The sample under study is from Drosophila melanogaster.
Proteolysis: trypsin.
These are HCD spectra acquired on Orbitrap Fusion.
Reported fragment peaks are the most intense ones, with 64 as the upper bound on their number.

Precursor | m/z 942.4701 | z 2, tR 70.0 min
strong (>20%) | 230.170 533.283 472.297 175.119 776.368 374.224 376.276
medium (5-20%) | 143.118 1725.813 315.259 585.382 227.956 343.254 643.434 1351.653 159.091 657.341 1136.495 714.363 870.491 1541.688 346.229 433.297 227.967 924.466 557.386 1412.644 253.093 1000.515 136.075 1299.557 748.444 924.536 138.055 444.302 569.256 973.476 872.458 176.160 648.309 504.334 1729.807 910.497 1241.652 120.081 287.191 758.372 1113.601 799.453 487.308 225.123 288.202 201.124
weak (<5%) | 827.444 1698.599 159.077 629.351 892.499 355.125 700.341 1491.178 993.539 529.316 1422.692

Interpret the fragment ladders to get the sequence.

Neutral mass 1882.926 Da (precursor m/z 942.4701, 2+).

y series, C-terminal residue first, counted from water plus a proton (19.018):
y1 175.119: +156.101 = R
y? 533.283: +358.164 = residues not identified by this step
y? 648.309: +115.026 = D
y? 776.368: +128.059 = Q
y? 1136.495: +360.127 = residues not identified by this step
y? 1299.557: +163.062 = Y
y? 1412.644: +113.087 = L/I
y? 1541.688: +129.044 = E
Final y -> MH+: 342.24 = L/I with the terminal +229.16

Starting from a proton (1.007), the b series reads from the N-terminus:
b1 343.254: +342.247 = L/I with the terminal +229.16
b2 472.297: +129.043 = E
b3 585.382: +113.085 = L/I
b4 748.444: +163.062 = Y
b6 892.499: +144.055 = maybe G + S; order not shown
b7 993.539: +101.040 = T
b? 1351.653: +358.114 = residues not identified by this step
b? 1422.692: +71.039 = A
Beyond the last b ion, up to the whole peptide (MH+, less water): 443.23 = residues not identified by this step

Given the precursor mass, the b ion at 993.539 and the y ion at 776.368 break bonds that are 115.03 apart: D
Given the precursor mass, the b ion at 1422.692 and the y ion at 175.119 break bonds that are 287.13 apart: maybe M + R, or T + W; order not shown

Sequence with mass gaps: [TMT6plex]-LELY(144.055 Da)TDQDA(287.13 Da)R. Read L as L or I.

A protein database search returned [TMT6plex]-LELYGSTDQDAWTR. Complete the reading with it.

144.055 Da is GS, whose residues add up to 144.053.
287.13 Da is WT, whose residues add up to 287.127.
Peptide mass: 1882.926 Da (calculated).

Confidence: almost certain, 99%
Peak identities: 175.12 -> y1, 533.28 -> y4, 648.31 -> y5, 776.37 -> y6, 1136.50 -> y10, 1299.56 -> y11, 1412.64 -> y12, 1541.69 -> y13, 343.25 -> b1, 472.30 -> b2, 585.38 -> b3, 748.44 -> b4, 892.50 -> b6, 993.54 -> b7, 1351.65 -> b10, 1422.69 -> b11, 315.26 -> a1, 444.30 -> a2, 557.39 -> a3, 136.08 -> Y immonium, 159.09 -> W immonium, 230.17 -> tag ion